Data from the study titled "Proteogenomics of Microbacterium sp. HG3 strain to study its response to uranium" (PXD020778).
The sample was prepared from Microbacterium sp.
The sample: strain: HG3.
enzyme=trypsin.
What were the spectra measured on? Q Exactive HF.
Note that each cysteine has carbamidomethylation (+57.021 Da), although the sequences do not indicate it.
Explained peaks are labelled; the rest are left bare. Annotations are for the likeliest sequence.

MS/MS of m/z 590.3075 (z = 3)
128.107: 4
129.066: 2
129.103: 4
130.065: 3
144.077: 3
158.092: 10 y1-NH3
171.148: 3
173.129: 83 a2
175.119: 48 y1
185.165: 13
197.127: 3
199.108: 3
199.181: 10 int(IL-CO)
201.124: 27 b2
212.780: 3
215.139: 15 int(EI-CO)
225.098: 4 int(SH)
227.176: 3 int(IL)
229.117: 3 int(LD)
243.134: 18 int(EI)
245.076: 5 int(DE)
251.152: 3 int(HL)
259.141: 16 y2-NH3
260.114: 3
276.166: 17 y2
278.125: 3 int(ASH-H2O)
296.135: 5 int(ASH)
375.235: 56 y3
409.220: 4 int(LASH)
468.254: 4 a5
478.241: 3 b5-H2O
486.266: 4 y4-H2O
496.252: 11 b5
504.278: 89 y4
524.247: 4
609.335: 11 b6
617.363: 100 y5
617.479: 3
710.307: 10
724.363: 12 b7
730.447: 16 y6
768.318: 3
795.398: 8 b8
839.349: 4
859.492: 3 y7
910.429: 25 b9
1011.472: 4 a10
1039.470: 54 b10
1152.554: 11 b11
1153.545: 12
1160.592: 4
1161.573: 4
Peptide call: SLASHLDADEILEVTR
Confidence in the match: confident
PTMs: none; Calculated monoisotopic mass: 1767.9003 Da; Share of listed intensity explained: 89%; Bonds covered: 12 of 15; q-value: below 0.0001; Residues whose order the peaks leave open: S1-L2, A3-H5